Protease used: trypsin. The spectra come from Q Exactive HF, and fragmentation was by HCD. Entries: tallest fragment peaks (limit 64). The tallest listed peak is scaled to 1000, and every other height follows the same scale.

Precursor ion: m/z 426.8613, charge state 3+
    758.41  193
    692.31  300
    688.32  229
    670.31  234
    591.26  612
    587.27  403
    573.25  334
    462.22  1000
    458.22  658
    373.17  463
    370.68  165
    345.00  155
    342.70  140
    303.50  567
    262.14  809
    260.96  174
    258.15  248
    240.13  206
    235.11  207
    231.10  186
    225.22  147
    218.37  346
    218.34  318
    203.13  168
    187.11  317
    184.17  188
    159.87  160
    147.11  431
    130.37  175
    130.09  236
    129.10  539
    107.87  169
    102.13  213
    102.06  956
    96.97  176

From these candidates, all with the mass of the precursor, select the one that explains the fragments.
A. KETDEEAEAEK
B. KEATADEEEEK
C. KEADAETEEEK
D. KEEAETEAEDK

Option D: KEEAETEAEDK. Tally of matched b and y ions: 2 for A, 3 for B, 3 for C and 9 for D.

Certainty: 0.99
Peaks accounted for: [(147.11, "y1+"), (262.14, "y2+"), (462.22, "y4+"), (591.26, "y5+"), (692.31, "y6+"), (258.15, "b2+"), (458.22, "b4+"), (587.27, "b5+"), (688.32, "b6+"), (129.10, "y1-H2O+"), (130.09, "y1-NH3+"), (373.17, "y3-H2O+"), (573.25, "y5-H2O+"), (240.13, "b2-H2O+"), (670.31, "b6-H2O+"), (231.10, "int(ET)"), (102.06, "immonium E")]